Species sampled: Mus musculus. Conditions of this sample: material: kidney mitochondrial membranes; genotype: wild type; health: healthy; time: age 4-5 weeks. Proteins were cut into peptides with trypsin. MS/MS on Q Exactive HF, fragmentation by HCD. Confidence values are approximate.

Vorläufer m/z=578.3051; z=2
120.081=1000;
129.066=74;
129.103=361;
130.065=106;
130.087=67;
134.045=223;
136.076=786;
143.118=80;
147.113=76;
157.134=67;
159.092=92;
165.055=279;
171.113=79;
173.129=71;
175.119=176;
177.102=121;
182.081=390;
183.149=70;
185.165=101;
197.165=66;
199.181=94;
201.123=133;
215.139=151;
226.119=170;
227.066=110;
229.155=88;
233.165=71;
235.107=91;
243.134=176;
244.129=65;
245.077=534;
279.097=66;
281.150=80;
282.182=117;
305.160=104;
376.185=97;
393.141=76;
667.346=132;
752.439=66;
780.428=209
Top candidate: KYDFLIIED (confidence 50%)
Neutral mass: 1154.596 Da
Fragment annotation:
120.081=1000 <imm(F)>;
129.066=74 <?>;
129.103=361 <?>;
130.065=106 <?>;
130.087=67 <?>;
134.045=223 <y1>;
136.076=786 <imm(Y)>;
143.118=80 <?>;
147.113=76 <?>;
157.134=67 <?>;
159.092=92 <?>;
165.055=279 <?>;
171.113=79 <?>;
173.129=71 <?>;
175.119=176 <?>;
177.102=121 <?>;
182.081=390 <?>;
183.149=70 <?>;
185.165=101 <?>;
197.165=66 <?>;
199.181=94 <?>;
201.123=133 <?>;
215.139=151 <internal IE-CO>;
226.119=170 <?>;
227.066=110 <?>;
229.155=88 <?>;
233.165=71 <?>;
235.107=91 <?>;
243.134=176 <internal IE>;
244.129=65 <?>;
245.077=534 <y2-H2O>;
279.097=66 <internal YD>;
281.150=80 <?>;
282.182=117 <?>;
305.160=104 <?>;
376.185=97 <internal DFL>;
393.141=76 <?>;
667.346=132 <b5>;
752.439=66 <a6>;
780.428=209 <b6>